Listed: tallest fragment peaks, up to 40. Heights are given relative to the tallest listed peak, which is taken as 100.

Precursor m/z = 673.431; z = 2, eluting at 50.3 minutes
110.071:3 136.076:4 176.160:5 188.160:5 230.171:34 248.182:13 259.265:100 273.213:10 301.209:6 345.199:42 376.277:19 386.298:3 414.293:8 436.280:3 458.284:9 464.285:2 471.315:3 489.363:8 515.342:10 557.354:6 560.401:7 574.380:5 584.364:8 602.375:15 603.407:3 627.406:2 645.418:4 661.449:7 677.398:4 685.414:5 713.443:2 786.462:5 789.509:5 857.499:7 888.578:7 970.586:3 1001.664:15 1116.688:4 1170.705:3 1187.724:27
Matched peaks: 376.277 y1+ | 489.363 y2+ | 560.401 y3+ | 661.449 y4+ | 789.509 y5+ | 888.578 y6+ | 1001.664 y7+ | 345.199 b1+ | 458.284 b2+ | 557.354 b3+ | 685.414 b4+ | 786.462 b5+ | 857.499 b6+ | 970.586 b7+ | 436.280 y6-NH3++ | 230.171 intact tag
Proposed peptide: [TMT6plex]-N[Deamidated]IVQTAIK[TMT6plex] (very high, 99%)
Mods: a TMT 6/10/11-plex tag on the N-terminus, deamidation on N1 and a TMT 6/10/11-plex tag on K8
Elemental formula: C55[13C]8H110N12[15N]2O17
Intensity explained: 42%
Bonds covered: 7 of 7
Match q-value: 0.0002
Organism: Bacillus subtilis

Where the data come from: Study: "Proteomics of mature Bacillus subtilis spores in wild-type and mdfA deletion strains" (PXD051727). Sample organism: Bacillus subtilis PY79. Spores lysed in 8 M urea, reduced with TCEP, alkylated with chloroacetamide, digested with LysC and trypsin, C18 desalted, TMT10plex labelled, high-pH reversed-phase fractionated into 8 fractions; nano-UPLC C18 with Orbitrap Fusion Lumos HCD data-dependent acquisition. Proteins were cut into peptides with trypsin.